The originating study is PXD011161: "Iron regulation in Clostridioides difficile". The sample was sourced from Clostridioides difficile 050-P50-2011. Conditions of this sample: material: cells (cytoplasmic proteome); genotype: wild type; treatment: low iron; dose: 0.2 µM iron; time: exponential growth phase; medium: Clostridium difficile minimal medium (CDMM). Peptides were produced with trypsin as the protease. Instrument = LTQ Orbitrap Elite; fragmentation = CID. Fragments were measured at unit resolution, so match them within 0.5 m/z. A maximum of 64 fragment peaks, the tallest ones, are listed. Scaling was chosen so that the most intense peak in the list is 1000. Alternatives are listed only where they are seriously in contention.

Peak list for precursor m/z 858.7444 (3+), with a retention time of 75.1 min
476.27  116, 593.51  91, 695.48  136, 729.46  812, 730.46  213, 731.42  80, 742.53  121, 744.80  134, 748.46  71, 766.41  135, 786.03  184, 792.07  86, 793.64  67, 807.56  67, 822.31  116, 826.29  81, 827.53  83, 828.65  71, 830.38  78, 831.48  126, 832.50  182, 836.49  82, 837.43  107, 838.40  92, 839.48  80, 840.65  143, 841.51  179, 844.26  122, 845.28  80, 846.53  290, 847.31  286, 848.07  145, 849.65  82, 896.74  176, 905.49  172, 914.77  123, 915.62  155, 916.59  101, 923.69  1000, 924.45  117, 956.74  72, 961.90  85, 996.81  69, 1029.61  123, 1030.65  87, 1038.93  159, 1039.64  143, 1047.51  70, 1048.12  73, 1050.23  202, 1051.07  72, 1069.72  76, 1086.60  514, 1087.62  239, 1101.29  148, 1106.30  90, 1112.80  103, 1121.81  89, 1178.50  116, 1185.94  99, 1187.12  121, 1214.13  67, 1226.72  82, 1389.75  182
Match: TTMFN(deam)GLTGSSQYVGNWPGVTVEK
Chance of being right: 0.90
Also possible: nothing close
Modifications: deamidation on N5; Mass error: +0.2 ppm; Cleavages seen: 10 of 23
Identified fragments: y4 (476.27), y11++ (593.51), b13++ (695.48), y7 (729.46), y7 isotope (730.46), b14++ (744.80), b7-H2O (748.46), b7 (766.41), y15++ (826.29), b16++ (830.38), y8 (915.62), y8 isotope (916.59), b17++ (923.69), y9 (1029.61), y9 isotope (1030.65), y20++ (1047.51), b20++ (1050.23), y10-NH3 (1069.72), y10 (1086.60), y10 isotope (1087.62), b12 (1226.72), b13 (1389.75)